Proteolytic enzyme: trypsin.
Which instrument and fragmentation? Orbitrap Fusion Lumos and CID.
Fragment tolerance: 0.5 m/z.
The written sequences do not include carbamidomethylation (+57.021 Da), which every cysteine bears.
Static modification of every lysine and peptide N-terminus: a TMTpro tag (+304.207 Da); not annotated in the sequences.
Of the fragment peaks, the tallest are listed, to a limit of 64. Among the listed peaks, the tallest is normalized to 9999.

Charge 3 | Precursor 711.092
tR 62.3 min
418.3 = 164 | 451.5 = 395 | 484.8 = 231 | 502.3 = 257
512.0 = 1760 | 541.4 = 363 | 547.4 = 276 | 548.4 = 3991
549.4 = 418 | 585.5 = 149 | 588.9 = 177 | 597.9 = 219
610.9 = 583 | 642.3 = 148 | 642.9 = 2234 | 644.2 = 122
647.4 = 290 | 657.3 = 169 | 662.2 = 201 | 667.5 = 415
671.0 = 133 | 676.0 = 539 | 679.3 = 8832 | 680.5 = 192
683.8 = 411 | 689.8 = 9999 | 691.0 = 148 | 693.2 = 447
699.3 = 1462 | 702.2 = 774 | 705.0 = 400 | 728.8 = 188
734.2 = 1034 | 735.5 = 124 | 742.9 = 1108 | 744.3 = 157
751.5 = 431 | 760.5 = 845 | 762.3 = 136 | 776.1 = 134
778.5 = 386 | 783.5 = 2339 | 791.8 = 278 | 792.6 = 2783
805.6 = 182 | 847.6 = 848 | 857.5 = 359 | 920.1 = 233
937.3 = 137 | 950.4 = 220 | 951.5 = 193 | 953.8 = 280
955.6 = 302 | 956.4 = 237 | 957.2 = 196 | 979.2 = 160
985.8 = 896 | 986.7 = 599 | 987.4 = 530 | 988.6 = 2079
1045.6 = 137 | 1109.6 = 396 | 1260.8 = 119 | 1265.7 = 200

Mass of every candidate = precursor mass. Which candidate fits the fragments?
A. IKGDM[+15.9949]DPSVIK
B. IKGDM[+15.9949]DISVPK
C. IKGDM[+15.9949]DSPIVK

B

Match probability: 0.99
Identified fragments:
ion	m/z
y1	451.5
b4^2	512.0
y2	548.4
y2+i	549.4
b6^2	642.9
y3	647.4
b7^2	699.3
y4 or b8-18^2	734.2
b8^2	742.9
b9-18^2	783.5
b9^2	792.6
y5	847.6
y10^2	857.5
y7	1109.6